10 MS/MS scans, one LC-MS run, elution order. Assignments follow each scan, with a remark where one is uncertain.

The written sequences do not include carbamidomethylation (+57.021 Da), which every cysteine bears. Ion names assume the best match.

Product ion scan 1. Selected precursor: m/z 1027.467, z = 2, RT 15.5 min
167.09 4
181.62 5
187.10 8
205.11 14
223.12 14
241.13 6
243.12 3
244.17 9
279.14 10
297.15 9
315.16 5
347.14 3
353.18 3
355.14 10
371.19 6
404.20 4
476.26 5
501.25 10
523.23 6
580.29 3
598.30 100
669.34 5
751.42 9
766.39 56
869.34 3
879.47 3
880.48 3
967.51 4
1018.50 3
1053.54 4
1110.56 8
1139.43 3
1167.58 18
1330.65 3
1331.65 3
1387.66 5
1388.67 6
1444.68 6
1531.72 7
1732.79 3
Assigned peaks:
y2: 244.17
internal PPC: 355.14
y3: 404.20
y4: 501.25
internal PAPPC: 523.23
y5: 598.30
y6: 669.34
y7: 766.39
b10-H2O: 869.34
y8: 879.47
y8 M+1: 880.48
y10: 1053.54
y11: 1110.56
y12: 1167.58
y13: 1330.65
y13 M+1: 1331.65
y14: 1387.66
y14 M+1: 1388.67
y15: 1444.68
y16: 1531.72
y19: 1732.79
Proposed peptide: SAYGGSSGGYGGSSIPAPPCPK
Confidence in the match: 99%
Chemical formula: C88H132N24O31S
Precursor neutral mass: 2052.919 Da

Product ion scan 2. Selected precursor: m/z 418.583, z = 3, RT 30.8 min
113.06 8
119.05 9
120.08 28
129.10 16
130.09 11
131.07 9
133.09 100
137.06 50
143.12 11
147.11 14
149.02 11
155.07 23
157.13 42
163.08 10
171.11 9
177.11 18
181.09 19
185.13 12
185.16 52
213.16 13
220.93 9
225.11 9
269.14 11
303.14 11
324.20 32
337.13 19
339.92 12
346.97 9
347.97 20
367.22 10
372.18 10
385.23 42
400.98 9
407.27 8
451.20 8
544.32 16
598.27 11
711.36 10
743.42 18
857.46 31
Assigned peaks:
immonium F: 120.08
y1-H2O: 129.10
y1-NH3: 130.09
y1: 147.11
a2: 185.16
b2: 213.16
y3: 407.27
internal NAQH: 451.20
y4: 544.32
y6: 743.42
y7: 857.46
Proposed peptide: IVALNAQHFLK
Confidence in the match: 99%
Chemical formula: C59H96N16O14
Precursor neutral mass: 1252.727 Da

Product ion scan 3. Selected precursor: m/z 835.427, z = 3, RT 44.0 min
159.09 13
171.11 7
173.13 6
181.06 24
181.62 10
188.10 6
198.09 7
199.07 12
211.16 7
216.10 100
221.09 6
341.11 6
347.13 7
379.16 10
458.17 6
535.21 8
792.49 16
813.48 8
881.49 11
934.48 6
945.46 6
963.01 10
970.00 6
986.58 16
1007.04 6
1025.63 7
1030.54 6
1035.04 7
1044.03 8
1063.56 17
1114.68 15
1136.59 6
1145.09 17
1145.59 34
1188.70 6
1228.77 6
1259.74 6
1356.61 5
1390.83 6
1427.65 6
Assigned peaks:
internal LG: 171.11
a2: 188.10
b2-H2O: 198.09
b2-NH3: 199.07
b2: 216.10
internal YG: 221.09
b3: 379.16
y17^2+: 881.49
y18^2+: 963.01
y10: 986.58
y20^2+: 1035.04
y21^2+: 1063.56
y11: 1114.68
y22-NH3^2+: 1136.59
y22^2+: 1145.09
y22^2+ M+1: 1145.59
y13: 1390.83
Proposed peptide: SQYGGSYGENAYLKTDAKLGVVAI
Confidence in the match: 90%
Chemical formula: C112H174N28O37
Precursor neutral mass: 2503.259 Da

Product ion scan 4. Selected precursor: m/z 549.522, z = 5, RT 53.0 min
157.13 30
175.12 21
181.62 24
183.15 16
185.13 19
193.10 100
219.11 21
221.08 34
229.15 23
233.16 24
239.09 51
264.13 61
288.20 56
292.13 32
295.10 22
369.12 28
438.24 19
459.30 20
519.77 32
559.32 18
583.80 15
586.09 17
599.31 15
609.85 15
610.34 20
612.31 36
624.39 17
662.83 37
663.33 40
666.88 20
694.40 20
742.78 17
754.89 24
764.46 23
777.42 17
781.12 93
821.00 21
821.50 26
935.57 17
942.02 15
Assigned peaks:
y1: 175.12
y2: 288.20
y8^2+: 438.24
y9^2+: 519.77
y10^2+: 583.80
y11^2+: 612.31
y12^2+: 662.83
y12^2+ M+1: 663.33
y14^2+: 754.89
Proposed peptide: VPLTSALKAKILALTGQYGTGRDTLR
Confidence in the match: 90%
Chemical formula: C122H211N35O36
Precursor neutral mass: 2742.574 Da

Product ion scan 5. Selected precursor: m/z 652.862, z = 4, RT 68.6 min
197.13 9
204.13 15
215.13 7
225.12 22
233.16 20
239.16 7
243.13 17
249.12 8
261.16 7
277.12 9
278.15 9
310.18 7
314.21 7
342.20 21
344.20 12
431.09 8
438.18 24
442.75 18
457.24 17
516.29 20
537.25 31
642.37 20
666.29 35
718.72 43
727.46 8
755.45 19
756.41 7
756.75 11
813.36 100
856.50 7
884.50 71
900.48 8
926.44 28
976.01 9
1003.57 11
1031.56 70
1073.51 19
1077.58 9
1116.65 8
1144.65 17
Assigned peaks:
y2: 204.13
b2-H2O: 225.12
b2: 243.13
a3: 314.21
b3: 342.20
y18^3+: 718.72
y19^3+: 756.41
y19^3+ M+1: 756.75
y15^2+: 900.48
y18^2+: 1077.58
Proposed peptide: [Acetyl]-SLVIPEKFQHILRIMNTNIDGK
Confidence in the match: 60%
Precursor neutral mass: 2607.419 Da
Apparently also in the isolation window: FLRPQLEFIFEVCMK (3+), giving b2 261.16, y2 278.15, y3 438.18, y4 537.25, b5 642.37, y5 666.29, b6 755.45, y6 813.36, b7 884.50, y7 926.44, b8 1031.56, y8 1073.51, b9 1144.65

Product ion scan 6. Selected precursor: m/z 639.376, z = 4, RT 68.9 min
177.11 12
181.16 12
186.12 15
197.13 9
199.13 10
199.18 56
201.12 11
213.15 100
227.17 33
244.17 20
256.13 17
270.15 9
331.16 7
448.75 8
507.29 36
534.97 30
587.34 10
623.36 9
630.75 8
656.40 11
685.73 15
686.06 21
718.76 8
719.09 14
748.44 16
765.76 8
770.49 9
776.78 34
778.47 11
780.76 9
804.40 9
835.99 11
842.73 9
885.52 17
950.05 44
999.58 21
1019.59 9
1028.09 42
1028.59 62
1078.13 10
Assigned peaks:
y2-H2O: 186.12
a2: 199.18
b2: 227.17
internal SSVG: 331.16
b7: 656.40
y19^3+: 685.73
y19^3+ M+1: 686.06
y20^3+: 718.76
y20^3+ M+1: 719.09
y22^3+: 776.78
y14^2+: 778.47
y15^2+: 835.99
y16^2+: 885.52
y17^2+: 950.05
y18^2+: 999.58
b19^2+: 1019.59
y19^2+: 1028.09
y19^2+ M+1: 1028.59
Proposed peptide: ILSSVGVEVDAERLTKVIKELAGK
Confidence in the match: 90%
Chemical formula: C113H200N30O36
Precursor neutral mass: 2553.475 Da

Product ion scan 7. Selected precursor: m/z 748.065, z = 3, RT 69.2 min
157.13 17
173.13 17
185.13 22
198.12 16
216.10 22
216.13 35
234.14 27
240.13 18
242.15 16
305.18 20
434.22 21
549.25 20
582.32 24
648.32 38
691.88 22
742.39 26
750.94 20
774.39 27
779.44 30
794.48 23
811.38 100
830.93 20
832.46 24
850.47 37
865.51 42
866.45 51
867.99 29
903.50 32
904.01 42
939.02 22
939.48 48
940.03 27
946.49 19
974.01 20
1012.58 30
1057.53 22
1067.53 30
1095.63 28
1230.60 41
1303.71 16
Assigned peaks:
internal AI-CO: 157.13
internal AI: 185.13
y2-H2O: 216.13
y2: 234.14
y3: 305.18
y4: 434.22
y5: 549.25
b6: 582.32
y6: 648.32
precursor-NH3^3+: 742.39
y13^2+: 774.39
b8: 794.48
y7: 811.38
y14^2+: 830.93
b9: 865.51
y15^2+: 866.45
y8: 939.48
y17^2+: 974.01
b10: 1012.58
y9: 1067.53
y10: 1230.60
b12: 1303.71
Proposed peptide: [Gln->pyro-Glu]-QAISKALVAFYQKYVDEASK
Confidence in the match: 99%
Chemical formula: C104H160N24O31
Precursor neutral mass: 2241.173 Da

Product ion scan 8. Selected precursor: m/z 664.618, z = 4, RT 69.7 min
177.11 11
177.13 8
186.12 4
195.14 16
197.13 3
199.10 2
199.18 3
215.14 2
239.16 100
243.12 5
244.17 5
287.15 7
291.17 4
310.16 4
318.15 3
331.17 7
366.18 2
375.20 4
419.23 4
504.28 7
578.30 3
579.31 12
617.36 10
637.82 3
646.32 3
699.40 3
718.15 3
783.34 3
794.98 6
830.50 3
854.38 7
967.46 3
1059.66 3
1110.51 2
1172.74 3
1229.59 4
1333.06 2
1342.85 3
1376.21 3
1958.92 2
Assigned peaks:
y3: 291.17
a3: 331.17
y5: 504.28
y6: 617.36
b6: 783.34
b7: 854.38
b8: 967.46
b10: 1229.59
Proposed peptide: SDRFYNALYVKLLDLNLINVGSK
Confidence in the match: 90%
Chemical formula: C122H195N31O35
Precursor neutral mass: 2654.443 Da

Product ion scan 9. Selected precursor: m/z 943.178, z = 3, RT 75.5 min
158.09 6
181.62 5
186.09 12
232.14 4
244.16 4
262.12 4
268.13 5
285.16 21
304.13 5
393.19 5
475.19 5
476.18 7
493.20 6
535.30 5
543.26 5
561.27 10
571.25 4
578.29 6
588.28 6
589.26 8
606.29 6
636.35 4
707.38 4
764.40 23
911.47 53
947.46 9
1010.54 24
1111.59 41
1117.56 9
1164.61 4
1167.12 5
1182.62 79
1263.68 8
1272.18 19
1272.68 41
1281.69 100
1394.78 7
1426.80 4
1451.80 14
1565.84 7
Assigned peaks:
a2: 158.09
b2: 186.09
y2: 244.16
b3-NH3: 268.13
b3: 285.16
y9: 947.46
y11: 1117.56
y23^2+: 1167.12
b13-NH3: 1263.68
y25^2+: 1272.18
y25^2+ M+1: 1272.68
Proposed peptide: NAVPLSESVGRIGGIFIGIGQAFGDQPK
Confidence in the match: 60%
Precursor neutral mass: 2826.512 Da
Apparently also in the isolation window: SSFNGIVATVFGATGFVGR (2+), giving y2 232.14, b5 493.20, y5 535.30, b6 606.29, y6 636.35, y7 707.38, y8 764.40, y9 911.47, y10 1010.54, y11 1111.59, y12 1182.62, y13 1281.69, y14 1394.78, y15 1451.80, y16 1565.84

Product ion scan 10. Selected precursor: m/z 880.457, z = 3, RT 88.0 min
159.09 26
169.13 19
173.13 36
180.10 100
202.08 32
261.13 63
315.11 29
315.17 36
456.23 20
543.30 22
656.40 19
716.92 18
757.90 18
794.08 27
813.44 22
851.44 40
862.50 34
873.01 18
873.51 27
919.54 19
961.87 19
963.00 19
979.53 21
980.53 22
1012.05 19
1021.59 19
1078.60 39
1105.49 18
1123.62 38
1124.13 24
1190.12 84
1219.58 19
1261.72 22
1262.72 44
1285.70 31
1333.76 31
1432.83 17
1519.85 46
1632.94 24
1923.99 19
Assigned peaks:
b2: 261.13
internal PAGMV: 456.23
y13^2+: 716.92
y7: 851.44
y8: 979.53
y8 M+1: 980.53
y18^2+: 1012.05
y9: 1078.60
y22^2+: 1190.12
y11: 1262.72
y12: 1333.76
y13: 1432.83
y14: 1519.85
y15: 1632.94
Proposed peptide: LM[Oxidation]PAGMVCMLSVAALVKNLATYNR
Confidence in the match: 90%
Chemical formula: C114H195N31O32S4
Precursor neutral mass: 2638.349 Da

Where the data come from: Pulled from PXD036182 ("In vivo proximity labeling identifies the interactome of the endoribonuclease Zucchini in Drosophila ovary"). The biological material was derived from Drosophila melanogaster. Sample conditions: material: ovary; extract: streptavidin-enriched biotinylated peptides. Cleavage enzyme: trypsin. Peptides were fragmented with HCD and the spectra were recorded on Orbitrap Eclipse.